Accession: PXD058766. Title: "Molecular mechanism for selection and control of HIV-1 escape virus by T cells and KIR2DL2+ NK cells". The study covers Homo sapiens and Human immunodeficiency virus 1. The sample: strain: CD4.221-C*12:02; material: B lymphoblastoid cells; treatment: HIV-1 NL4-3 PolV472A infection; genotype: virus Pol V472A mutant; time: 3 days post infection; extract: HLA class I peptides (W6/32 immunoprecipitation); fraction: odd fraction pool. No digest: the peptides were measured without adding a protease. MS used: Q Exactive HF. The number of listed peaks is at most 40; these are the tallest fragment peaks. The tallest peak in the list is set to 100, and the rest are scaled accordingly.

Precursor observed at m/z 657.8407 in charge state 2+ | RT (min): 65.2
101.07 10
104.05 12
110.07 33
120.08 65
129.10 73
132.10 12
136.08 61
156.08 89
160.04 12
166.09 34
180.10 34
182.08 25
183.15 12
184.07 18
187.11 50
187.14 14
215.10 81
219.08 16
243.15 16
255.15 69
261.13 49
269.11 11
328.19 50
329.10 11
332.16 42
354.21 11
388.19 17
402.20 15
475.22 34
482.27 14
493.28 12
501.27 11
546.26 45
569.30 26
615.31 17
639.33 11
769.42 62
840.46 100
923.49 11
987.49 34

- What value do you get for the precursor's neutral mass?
  Mass (neutral) 1313.667 Da, computed as (m/z − 1.00728) × 2.

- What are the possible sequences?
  {"DVLM(ox)AISSGAVVH": 0.99}

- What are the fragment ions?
  104.05 → Imm-M
110.07 → Imm-H
156.08 → y1
187.11 → a2
215.10 → b2
219.08 → int. M(ox)A
255.15 → y2
261.13 → int. LM(ox)
328.19 → b3
332.16 → int. LM(ox)A
354.21 → y3
475.22 → b4
482.27 → y5
546.26 → b5
569.30 → y6
769.42 → y8
840.46 → y9
923.49 → y10-CH4SO
987.49 → y10